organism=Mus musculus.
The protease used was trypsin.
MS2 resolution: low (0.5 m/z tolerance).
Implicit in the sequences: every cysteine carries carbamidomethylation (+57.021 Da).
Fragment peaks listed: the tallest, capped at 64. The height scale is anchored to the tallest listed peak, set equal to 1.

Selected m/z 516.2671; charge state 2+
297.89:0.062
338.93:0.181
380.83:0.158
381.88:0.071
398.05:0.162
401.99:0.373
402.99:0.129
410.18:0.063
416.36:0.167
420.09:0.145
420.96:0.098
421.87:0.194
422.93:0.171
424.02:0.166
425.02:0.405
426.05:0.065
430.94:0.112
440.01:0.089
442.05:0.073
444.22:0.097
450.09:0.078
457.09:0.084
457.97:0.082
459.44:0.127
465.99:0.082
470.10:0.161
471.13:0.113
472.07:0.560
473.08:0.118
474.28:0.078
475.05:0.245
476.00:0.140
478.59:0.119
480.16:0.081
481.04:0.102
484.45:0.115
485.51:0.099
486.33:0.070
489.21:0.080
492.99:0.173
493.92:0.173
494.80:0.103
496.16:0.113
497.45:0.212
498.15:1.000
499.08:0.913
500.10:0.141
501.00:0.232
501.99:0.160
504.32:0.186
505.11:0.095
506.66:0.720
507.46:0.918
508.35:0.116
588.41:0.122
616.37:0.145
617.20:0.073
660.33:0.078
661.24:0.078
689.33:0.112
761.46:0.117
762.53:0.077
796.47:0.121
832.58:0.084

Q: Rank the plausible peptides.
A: ALSDLGHYR
Est. probability: 95%

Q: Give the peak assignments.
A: y3 475.05, y6 2+ 380.83, parent-H2O 2+ 507.46

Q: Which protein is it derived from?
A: C3H1-type domain-containing protein (Zc3h7a, Q3UBH9), residues 132 to 140.

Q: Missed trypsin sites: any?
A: The peptide contains none.